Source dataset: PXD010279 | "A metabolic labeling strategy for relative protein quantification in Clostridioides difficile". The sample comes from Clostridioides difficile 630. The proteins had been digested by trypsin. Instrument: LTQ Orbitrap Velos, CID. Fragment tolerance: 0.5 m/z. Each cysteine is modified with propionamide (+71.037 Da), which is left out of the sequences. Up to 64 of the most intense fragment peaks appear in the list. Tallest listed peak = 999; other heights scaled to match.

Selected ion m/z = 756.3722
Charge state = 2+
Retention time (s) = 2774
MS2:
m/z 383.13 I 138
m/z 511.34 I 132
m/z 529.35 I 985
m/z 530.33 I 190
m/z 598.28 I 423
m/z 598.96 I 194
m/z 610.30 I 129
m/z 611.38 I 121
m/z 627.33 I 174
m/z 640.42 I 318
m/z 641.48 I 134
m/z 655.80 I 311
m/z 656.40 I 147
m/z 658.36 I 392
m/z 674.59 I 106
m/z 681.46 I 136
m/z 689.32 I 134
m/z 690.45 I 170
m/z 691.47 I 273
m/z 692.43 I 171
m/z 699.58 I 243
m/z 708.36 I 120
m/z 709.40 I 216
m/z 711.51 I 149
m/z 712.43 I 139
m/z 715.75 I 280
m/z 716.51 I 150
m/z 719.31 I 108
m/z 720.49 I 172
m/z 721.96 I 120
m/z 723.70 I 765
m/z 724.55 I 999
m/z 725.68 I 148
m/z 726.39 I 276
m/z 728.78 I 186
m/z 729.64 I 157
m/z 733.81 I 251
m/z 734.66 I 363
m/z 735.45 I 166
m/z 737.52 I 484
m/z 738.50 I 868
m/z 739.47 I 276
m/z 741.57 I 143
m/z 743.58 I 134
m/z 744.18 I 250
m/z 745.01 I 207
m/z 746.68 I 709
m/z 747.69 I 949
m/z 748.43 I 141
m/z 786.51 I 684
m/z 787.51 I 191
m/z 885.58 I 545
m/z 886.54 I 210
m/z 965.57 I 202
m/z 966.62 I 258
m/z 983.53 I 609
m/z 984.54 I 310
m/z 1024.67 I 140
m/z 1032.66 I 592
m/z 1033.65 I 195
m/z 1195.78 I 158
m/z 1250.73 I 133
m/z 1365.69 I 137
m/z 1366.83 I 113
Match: NSDYFVKEPGLDK (confidence 0.99)
PTMs: none
Explained intensity: 47%
Cleavages seen: 10 of 12
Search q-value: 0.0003
Protein match: ABC-type transport system, oligopeptide-family extracellular solute-binding protein (oppA, Q18A51)
Protein positions: 210-222
Organism: Clostridioides difficile
Observed mass: 1510.730 Da
Labelled peaks: 511.34 is y5-H2O; 529.35 is y5; 530.33 is y5 iso1; 598.28 is y10 2+; 610.30 is b5-NH3; 627.33 is b5; 655.80 is y11 2+; 658.36 is y6; 699.58 is y12 2+; 708.36 is b6-H2O; 709.40 is b6-NH3; 726.39 is b6; 747.69 is precursor-H2O 2+; 786.51 is y7; 787.51 is y7 iso1; 885.58 is y8; 886.54 is y8 iso1; 965.57 is b8-H2O; 983.53 is b8; 984.54 is b8 iso1; 1032.66 is y9; 1033.65 is y9 iso1; 1195.78 is y10; 1250.73 is b11; 1365.69 is b12; 1366.83 is b12 iso1